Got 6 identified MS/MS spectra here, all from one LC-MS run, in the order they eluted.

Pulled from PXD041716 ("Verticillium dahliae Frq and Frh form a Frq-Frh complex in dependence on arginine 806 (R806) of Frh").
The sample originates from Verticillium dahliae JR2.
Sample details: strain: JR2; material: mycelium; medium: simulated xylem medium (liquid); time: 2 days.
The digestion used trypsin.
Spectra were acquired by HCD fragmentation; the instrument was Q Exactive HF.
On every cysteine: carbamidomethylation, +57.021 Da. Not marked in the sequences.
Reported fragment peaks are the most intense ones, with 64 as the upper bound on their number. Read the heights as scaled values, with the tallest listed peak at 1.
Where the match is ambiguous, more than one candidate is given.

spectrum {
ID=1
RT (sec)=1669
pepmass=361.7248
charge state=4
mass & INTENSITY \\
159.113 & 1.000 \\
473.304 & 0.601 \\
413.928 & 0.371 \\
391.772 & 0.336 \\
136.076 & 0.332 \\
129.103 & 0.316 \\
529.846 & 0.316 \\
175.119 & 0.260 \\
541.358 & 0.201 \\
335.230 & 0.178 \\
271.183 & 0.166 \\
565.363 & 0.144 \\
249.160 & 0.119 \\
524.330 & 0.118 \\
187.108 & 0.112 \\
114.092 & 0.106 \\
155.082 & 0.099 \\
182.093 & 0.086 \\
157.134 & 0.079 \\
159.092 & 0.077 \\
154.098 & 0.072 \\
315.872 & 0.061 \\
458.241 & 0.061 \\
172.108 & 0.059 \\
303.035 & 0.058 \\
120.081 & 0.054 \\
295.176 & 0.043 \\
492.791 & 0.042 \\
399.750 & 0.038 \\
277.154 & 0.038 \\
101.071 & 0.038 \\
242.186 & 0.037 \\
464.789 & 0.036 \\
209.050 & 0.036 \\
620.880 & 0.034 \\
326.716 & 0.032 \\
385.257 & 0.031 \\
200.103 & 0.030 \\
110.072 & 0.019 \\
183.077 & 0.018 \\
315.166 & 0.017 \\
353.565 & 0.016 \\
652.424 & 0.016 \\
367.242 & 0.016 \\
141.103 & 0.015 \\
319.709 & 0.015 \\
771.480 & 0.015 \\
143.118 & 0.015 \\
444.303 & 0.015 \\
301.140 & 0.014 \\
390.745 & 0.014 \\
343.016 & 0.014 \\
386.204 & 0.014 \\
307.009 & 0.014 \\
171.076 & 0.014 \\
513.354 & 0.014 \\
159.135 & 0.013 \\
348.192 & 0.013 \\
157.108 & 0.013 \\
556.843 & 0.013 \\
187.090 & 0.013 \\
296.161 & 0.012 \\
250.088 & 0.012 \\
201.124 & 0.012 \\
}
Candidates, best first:
1) SVQALYLKPLRR, 99%
Mods: none
Fragment ions: 101.071 -> imm(Q); 136.076 -> imm(Y); 157.108 -> y1-H2O; 159.113 -> a2; 172.108 -> internal-QA-CO; 175.119 -> y1; 187.108 -> b2; 200.103 -> internal-QA; 242.186 -> internal-LK; 249.160 -> internal-LY-CO; 271.183 -> y4 2+; 277.154 -> internal-LY; 315.166 -> b3; 315.872 -> y7 3+; 326.716 -> y5-NH3 2+; 335.230 -> y5 2+; 348.192 -> internal-ALY; 353.565 -> y8 3+; 386.204 -> b4; 391.772 -> y6 2+; 444.303 -> y3; 464.789 -> y7-NH3 2+; 473.304 -> y7 2+; 524.330 -> y4-NH3; 529.846 -> y8 2+; 541.358 -> y4; 565.363 -> y9 2+; 620.880 -> y10-NH3 2+; 652.424 -> y5-NH3

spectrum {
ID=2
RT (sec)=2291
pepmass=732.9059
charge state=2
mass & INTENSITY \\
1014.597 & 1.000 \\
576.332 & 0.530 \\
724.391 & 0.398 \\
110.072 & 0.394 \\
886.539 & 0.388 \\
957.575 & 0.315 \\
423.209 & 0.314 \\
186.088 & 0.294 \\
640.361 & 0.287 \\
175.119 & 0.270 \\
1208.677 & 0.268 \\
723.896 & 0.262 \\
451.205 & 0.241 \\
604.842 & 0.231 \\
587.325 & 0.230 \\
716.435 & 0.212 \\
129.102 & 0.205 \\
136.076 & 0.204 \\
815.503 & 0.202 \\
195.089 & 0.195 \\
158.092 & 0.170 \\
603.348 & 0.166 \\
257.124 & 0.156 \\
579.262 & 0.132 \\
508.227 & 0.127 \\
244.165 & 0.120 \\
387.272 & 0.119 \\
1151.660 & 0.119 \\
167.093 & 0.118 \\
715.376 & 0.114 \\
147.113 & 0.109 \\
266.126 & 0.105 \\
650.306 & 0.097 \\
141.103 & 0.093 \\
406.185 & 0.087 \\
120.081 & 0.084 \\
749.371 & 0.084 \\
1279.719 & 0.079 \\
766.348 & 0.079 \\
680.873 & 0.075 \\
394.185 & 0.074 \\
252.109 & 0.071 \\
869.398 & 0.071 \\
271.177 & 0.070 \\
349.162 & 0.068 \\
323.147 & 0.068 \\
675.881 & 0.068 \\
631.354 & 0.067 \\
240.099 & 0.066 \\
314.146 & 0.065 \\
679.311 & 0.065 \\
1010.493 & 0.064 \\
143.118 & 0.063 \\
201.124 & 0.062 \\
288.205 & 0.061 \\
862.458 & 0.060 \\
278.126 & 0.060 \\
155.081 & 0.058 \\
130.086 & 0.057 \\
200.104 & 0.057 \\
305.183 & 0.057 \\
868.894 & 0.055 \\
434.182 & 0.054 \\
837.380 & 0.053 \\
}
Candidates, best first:
1) NAAGHGAAVLSEVLR, 90%
Mods: none; Protein match: DUF967 domain-containing protein (BJF96_g778, A0A2J8DPP8)
Fragment ions: 110.072 -> imm(H); 158.092 -> a2; 167.093 -> internal-GH-CO; 175.119 -> y1; 186.088 -> b2; 195.089 -> internal-GH; 200.104 -> internal-AAG; 201.124 -> internal-LS; 240.099 -> b3-NH3; 252.109 -> internal-GHG; 257.124 -> b3; 266.126 -> internal-AGH; 271.177 -> y2-NH3; 288.205 -> y2; 314.146 -> b4; 323.147 -> internal-AGHG; 387.272 -> y3; 423.209 -> a5; 434.182 -> b5-NH3; 451.205 -> b5; 508.227 -> b6; 576.332 -> y11 2+; 579.262 -> b7; 603.348 -> y5; 604.842 -> y12 2+; 631.354 -> y13-H2O 2+; 640.361 -> y13 2+; 650.306 -> b8; 675.881 -> y14 2+; 716.435 -> y6; 723.896 -> precursor-H2O 2+; 724.391 -> precursor-NH3 2+; 749.371 -> b9; 815.503 -> y7; 862.458 -> b10; 886.539 -> y8; 957.575 -> y9; 1014.597 -> y10; 1151.660 -> y11; 1208.677 -> y12; 1279.719 -> y13

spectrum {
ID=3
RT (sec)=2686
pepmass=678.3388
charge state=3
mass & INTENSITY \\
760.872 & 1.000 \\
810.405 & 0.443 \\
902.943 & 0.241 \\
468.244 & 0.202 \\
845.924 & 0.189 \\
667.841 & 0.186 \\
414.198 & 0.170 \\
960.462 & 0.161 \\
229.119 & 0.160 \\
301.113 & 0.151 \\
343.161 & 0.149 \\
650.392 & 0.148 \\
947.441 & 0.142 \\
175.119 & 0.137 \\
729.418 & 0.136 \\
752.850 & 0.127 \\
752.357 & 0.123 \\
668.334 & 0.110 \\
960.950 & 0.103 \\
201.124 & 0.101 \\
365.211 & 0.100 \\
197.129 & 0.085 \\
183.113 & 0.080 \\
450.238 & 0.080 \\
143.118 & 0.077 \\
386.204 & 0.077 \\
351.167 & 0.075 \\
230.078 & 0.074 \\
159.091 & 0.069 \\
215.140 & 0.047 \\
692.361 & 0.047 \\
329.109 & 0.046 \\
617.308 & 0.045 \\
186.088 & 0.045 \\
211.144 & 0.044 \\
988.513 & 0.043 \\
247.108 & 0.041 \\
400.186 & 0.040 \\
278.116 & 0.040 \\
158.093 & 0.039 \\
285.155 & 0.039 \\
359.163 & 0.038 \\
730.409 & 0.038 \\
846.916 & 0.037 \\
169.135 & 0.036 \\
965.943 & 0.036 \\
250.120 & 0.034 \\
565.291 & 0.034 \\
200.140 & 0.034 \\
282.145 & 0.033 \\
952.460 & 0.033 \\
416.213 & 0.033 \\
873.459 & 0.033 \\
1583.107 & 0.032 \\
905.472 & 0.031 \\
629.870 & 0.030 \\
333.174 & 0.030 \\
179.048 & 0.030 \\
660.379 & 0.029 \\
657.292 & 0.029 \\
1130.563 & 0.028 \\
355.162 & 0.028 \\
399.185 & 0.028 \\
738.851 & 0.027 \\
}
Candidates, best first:
1) LDNAVWTNQFDNVANRR, 99%
Mods: none; Protein match: Cysteine synthase 1 (BJF96_g3152, A0A2J8C8U2)
Fragment ions: 158.093 -> y1-NH3; 159.091 -> imm(W); 175.119 -> y1; 186.088 -> internal-NA; 201.124 -> a2; 229.119 -> b2; 230.078 -> internal-DN; 285.155 -> internal-NAV; 301.113 -> internal-DNA; 343.161 -> b3; 365.211 -> y6 2+; 386.204 -> a4; 400.186 -> internal-DNAV; 414.198 -> b4; 617.308 -> y10 2+; 667.841 -> y11 2+; 729.418 -> y6; 752.357 -> y12-NH3 2+; 760.872 -> y12 2+; 810.405 -> y13 2+; 845.924 -> y14 2+; 902.943 -> y15 2+; 960.462 -> y16 2+

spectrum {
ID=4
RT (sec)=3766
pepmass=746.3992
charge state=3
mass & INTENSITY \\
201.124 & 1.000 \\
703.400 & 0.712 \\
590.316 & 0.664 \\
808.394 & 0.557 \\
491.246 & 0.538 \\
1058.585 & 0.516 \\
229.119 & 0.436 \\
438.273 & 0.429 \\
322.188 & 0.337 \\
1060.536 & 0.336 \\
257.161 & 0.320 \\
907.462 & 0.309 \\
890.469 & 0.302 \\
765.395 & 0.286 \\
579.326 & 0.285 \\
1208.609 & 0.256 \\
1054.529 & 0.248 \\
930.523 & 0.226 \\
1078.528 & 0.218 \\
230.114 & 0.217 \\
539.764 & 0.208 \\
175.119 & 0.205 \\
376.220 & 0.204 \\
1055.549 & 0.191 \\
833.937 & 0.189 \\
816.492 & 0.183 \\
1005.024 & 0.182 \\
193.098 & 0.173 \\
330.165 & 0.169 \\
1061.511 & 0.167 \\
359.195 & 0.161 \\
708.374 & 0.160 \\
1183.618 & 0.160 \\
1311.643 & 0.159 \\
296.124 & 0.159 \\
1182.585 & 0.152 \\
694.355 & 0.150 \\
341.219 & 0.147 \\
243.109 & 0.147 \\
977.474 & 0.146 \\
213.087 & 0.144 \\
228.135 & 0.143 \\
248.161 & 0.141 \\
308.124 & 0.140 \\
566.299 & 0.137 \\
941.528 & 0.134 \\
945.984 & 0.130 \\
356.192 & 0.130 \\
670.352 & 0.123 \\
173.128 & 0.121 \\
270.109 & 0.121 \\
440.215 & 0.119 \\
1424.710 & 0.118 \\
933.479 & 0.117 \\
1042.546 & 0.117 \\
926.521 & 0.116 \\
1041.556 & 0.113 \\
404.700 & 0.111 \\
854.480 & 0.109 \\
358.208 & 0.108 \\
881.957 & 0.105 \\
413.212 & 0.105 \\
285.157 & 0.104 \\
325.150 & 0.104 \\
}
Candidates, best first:
1) DLTQLNKLEQFVNDKEFR, 90%
Mods: none
Fragment ions: 175.119 -> y1; 201.124 -> a2; 229.119 -> b2; 322.188 -> y2; 330.165 -> b3; 356.192 -> internal-QLN; 404.700 -> y6 2+; 440.215 -> b4-H2O; 579.326 -> y4; 670.352 -> y16 3+; 694.355 -> y5; 808.394 -> y6; 833.937 -> y13 2+; 881.957 -> y14-NH3 2+; 890.469 -> y14 2+; 907.462 -> y7; 926.521 -> b8; 945.984 -> y15-NH3 2+; 1005.024 -> y16 2+; 1054.529 -> y8; 1182.585 -> y9; 1183.618 -> b10; 1311.643 -> y10; 1424.710 -> y11

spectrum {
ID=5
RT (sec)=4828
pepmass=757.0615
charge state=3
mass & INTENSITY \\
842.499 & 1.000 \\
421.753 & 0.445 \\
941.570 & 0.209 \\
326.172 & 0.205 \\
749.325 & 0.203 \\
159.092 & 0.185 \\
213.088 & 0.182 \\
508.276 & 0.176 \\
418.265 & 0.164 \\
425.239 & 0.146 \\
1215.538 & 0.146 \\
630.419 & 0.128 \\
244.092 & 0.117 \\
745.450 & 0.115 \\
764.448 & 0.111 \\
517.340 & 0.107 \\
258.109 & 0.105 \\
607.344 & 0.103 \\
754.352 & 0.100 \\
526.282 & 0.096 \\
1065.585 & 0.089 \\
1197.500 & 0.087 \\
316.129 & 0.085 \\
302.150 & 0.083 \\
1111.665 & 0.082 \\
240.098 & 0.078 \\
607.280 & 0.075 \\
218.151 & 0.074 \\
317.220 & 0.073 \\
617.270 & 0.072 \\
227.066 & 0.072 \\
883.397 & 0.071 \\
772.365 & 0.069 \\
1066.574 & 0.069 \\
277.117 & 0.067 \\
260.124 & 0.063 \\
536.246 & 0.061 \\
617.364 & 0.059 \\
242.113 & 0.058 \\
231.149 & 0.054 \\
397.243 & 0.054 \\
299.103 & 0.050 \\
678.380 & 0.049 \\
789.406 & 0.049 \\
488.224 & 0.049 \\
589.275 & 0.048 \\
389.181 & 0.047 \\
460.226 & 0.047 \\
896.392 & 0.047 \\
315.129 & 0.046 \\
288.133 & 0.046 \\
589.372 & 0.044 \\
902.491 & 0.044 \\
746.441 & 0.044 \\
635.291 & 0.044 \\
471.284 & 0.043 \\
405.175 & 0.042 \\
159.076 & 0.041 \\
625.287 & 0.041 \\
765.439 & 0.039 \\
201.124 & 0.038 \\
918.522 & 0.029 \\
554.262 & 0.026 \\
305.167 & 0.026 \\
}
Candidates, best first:
1) TGTFFAFEQEGIVPDIVTVAK, 99%
Mods: none
Fragment ions: 159.076 -> b2; 201.124 -> y2-NH3; 213.088 -> internal-PD; 218.151 -> y2; 240.098 -> internal-EQ-H2O; 242.113 -> b3-H2O; 258.109 -> internal-EQ; 260.124 -> b3; 277.117 -> internal-FE; 315.129 -> internal-QEG; 317.220 -> y3; 326.172 -> internal-PDI; 389.181 -> b4-H2O; 405.175 -> internal-FEQ; 418.265 -> y4; 421.753 -> y8 2+; 425.239 -> internal-IVPD; 471.284 -> y9 2+; 517.340 -> y5; 536.246 -> b5-H2O; 554.262 -> b5; 607.280 -> b6-H2O; 625.287 -> b6; 630.419 -> y6; 745.450 -> y7; 754.352 -> b7-H2O; 772.365 -> b7; 842.499 -> y8; 883.397 -> b8-H2O; 941.570 -> y9; 1111.665 -> y11; 1197.500 -> b11-H2O; 1215.538 -> b11

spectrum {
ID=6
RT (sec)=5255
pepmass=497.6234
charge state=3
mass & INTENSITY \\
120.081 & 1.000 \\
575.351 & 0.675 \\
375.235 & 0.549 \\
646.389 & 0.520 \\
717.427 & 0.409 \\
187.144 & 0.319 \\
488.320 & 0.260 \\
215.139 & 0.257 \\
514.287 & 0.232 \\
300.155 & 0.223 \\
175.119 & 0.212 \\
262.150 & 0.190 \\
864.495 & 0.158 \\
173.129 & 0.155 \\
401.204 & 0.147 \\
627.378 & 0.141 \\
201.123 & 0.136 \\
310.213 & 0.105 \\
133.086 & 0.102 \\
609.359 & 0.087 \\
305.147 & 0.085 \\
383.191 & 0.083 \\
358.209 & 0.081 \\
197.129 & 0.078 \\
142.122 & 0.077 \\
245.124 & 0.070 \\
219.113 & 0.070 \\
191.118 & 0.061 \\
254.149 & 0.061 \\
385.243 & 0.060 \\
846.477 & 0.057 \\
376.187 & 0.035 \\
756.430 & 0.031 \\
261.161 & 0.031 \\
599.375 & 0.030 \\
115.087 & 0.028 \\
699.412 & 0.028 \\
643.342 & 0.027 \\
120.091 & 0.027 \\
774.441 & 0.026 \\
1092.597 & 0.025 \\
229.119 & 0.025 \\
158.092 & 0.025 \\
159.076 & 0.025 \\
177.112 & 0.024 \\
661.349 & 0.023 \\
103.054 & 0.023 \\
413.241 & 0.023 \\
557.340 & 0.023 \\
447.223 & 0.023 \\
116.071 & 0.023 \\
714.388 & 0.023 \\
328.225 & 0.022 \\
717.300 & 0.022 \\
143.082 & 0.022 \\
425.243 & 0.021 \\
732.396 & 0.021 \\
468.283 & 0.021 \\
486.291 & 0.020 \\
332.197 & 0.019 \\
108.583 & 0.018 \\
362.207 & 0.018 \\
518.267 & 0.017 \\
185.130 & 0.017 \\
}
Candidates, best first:
1) ITLADIFAASILSR, 99%
Mods: none; Protein match: Elongation factor 1-gamma (BJF96_g5925, A0A2J8CL00)
Fragment ions: 115.087 -> internal-AA-CO; 120.081 -> imm(F); 143.082 -> internal-AA; 158.092 -> y1-NH3; 159.076 -> internal-AS; 173.129 -> internal-SI-CO; 175.119 -> y1; 185.130 -> internal-LA; 187.144 -> a2; 191.118 -> internal-FA-CO; 197.129 -> b2-H2O; 201.123 -> internal-SI; 215.139 -> b2; 219.113 -> internal-FA; 229.119 -> internal-DI; 245.124 -> y2-NH3; 261.161 -> internal-IF; 262.150 -> y2; 300.155 -> internal-LAD; 310.213 -> b3-H2O; 328.225 -> b3; 332.197 -> internal-IFA; 358.209 -> y3-NH3; 375.235 -> y3; 376.187 -> internal-DIF; 385.243 -> internal-ASIL; 401.204 -> internal-TLAD; 413.241 -> internal-LADI; 447.223 -> internal-ADIF; 486.291 -> a5; 488.320 -> y4; 514.287 -> b5; 557.340 -> y5-H2O; 575.351 -> y5; 599.375 -> a6; 609.359 -> b6-H2O; 627.378 -> b6; 646.389 -> y6; 699.412 -> y7-H2O; 717.427 -> y7; 756.430 -> b7-H2O; 774.441 -> b7; 846.477 -> y8-H2O; 864.495 -> y8; 1092.597 -> y10